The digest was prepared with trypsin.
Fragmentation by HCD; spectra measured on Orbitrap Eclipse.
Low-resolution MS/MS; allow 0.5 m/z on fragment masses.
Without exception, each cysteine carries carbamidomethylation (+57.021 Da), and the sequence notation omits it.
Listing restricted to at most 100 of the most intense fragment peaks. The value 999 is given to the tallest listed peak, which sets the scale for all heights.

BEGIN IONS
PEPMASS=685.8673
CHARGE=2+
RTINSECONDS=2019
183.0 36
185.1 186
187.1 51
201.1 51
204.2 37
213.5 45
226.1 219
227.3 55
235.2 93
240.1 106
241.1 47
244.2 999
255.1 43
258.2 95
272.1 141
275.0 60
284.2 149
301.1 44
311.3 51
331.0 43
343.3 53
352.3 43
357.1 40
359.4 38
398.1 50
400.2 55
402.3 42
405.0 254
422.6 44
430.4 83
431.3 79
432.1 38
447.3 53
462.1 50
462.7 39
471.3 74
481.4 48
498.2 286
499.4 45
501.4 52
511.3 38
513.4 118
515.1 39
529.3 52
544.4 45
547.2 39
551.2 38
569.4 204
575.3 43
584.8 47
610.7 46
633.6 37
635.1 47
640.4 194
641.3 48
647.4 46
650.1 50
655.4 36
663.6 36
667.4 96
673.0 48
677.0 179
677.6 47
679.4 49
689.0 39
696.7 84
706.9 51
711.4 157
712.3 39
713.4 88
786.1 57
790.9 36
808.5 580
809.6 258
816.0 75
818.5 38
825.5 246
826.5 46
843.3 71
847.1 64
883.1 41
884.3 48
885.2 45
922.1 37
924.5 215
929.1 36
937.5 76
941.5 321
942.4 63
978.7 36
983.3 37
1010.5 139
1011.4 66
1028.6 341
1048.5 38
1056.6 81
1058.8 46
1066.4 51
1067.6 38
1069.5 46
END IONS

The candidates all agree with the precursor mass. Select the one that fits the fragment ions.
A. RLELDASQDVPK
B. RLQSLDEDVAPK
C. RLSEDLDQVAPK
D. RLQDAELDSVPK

Answer: D
b and y ions matched in the spectrum: 7 for A, 7 for B, 5 for C and 14 for D.

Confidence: near certain
Assignments: 244.2 is y2, 343.3 is y3, 430.4 is y4, 513.4 is b4, 713.4 is b6, 826.5 is b7, 941.5 is b8, 1028.6 is b9, 226.1 is y2-H2O, 640.4 is y6-H2O, 808.5 is b7-H2O, 924.5 is b8-NH3, 1010.5 is b9-H2O, 677.0 is prec-H2O++, 809.6 is b7-H2O 13C, 942.4 is b8 13C, 1011.4 is b9-H2O 13C